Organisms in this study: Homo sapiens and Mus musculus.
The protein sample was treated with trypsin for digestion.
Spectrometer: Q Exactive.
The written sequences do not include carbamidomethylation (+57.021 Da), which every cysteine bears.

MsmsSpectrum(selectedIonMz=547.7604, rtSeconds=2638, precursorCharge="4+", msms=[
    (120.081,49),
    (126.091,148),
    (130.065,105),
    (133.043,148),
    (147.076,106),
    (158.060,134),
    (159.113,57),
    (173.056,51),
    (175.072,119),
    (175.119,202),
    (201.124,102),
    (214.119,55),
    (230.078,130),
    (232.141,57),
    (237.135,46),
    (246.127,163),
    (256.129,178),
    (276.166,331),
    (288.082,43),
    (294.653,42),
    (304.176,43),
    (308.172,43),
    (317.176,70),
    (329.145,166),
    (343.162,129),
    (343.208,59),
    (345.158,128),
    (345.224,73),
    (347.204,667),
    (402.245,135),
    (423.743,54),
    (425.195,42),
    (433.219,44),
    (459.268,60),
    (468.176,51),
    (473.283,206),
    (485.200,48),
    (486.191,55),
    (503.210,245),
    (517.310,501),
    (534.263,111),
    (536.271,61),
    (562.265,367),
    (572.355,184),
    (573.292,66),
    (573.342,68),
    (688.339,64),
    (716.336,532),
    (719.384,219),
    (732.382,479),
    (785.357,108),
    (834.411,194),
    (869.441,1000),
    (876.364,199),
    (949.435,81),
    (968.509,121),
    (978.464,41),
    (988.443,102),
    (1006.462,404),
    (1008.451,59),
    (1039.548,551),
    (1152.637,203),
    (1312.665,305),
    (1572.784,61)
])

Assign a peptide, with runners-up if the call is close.
FREEPGCCIAVHCVAGLGR, probability 99%

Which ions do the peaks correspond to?
y8: 869.441
y10: 1039.548
b6: 716.336
y7: 732.382
b4: 562.265
y12: 1312.665
y5: 473.283
y11: 1152.637
y1: 175.119
b7: 876.364
y6: 572.355
immonium C(cam): 133.043
y4: 402.245
int. CIA: 345.158
y9: 968.509
a4: 534.263
y3: 345.224
a6: 688.339
y2: 232.141
immonium F: 120.081
int. VH: 237.135
b3: 433.219
int. AVH: 308.172
b2: 304.176

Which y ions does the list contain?
y1, y2, y3, y4, y5, y6, y7, y8, y9, y10, y11 and y12.

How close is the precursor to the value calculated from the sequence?
The error is -0.5 ppm relative to the theoretical m/z of 547.7607.

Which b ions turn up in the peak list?
b2, b3, b4, b6 and b7.